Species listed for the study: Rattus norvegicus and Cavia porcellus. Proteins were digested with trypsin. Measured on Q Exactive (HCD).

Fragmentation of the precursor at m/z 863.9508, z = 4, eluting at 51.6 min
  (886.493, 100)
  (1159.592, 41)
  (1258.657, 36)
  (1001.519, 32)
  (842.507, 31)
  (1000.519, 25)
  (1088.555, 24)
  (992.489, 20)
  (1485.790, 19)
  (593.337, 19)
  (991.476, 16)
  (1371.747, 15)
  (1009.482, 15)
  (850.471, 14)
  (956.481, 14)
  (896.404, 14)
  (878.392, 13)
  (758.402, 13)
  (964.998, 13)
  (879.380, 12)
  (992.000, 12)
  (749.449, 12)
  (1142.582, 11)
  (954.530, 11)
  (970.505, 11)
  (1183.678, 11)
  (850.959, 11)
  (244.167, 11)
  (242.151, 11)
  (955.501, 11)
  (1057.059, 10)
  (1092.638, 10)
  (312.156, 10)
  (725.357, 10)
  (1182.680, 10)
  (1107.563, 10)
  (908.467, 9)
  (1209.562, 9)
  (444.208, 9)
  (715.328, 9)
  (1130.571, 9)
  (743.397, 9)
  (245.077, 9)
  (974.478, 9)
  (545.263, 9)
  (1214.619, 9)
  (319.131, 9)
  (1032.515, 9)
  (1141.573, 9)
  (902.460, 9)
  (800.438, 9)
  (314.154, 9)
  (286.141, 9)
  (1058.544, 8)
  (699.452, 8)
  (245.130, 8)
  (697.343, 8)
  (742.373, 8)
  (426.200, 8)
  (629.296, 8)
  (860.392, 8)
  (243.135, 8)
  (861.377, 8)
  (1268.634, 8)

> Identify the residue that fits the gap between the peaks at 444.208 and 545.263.
The peaks are 101.055 apart, matching threonine (T) with residue mass 101.048.

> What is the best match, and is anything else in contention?
LDTNTSTYLMSLLANDTLNIVASDHRPFTTK (confidence 99%)

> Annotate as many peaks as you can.
886.493 y7, 1159.592 y10, 1258.657 y11, 1001.519 y8, 1000.519 y18++, 1088.555 y9, 1485.790 y13, 593.337 y5, 991.476 b9-H2O, 1371.747 y12, 1009.482 b9, 850.471 y15++, 956.481 y17-NH3++, 896.404 b8, 878.392 b8-H2O, 964.998 y17++, 879.380 b8-NH3, 992.000 y18-NH3++, 1142.582 y10-H2O iso1, 1057.059 y19++, 312.156 b3-H2O, 1209.562 b11-H2O, 444.208 b4, 715.328 b7-H2O, 743.397 y13++, 545.263 b5, 1141.573 y10-H2O, 245.130 internal PF, 426.200 b4-H2O

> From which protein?
Dihydropyrimidinase-related protein 5 (Dpysl5, Q9JHU0, Rattus norvegicus), residues 302 to 332; number of other genes with the same peptide: 1.

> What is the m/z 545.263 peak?
Peak m/z 545.263 -> b5: the first 5 residues (LDTNT), charge 1+.

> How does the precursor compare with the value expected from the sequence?
Since the calculated m/z is 863.9396, the error works out to +13.0 ppm.